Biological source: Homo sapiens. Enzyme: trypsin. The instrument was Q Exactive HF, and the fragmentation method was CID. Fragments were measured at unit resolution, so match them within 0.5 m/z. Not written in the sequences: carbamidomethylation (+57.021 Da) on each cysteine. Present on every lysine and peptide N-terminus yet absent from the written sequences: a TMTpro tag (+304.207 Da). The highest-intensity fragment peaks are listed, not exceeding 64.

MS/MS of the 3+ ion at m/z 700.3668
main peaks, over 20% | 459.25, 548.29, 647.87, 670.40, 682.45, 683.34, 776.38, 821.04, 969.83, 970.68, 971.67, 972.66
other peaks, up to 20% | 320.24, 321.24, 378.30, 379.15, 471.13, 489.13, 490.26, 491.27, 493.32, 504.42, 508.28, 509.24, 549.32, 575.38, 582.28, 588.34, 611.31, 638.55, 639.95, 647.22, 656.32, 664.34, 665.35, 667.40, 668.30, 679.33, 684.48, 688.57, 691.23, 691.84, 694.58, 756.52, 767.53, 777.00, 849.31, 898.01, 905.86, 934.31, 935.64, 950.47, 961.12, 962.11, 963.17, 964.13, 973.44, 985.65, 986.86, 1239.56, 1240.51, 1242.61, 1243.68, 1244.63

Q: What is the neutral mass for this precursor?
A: 2098.079 Da, the result of (m/z minus 1.00728) times 3.

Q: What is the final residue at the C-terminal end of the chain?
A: It is arginine (R).

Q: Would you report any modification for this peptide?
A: No modification to report.

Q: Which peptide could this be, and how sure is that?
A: GADSGEEKEEGINR
How sure: very high

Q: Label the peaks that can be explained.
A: y4 at 459.25; b3 at 548.29; b3+i at 549.32; y7²⁺ at 575.38; y5 at 588.34; y8²⁺ at 639.95; b8²⁺ at 691.84; parent-H2O³⁺ at 694.58; b9²⁺ at 756.52; y11²⁺ at 776.38; b10²⁺ at 821.04; b12²⁺ at 905.86; b7 at 950.47; b13²⁺ at 963.17

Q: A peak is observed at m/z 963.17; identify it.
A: You are looking at b13²⁺ at m/z 963.17, which corresponds to the first 13 residues (GADSGEEKEEGIN), charge 2+.

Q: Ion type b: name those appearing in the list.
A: b3, b7, b8, b9, b10, b12 and b13.

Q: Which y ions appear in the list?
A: y4, y5, y7, y8 and y11.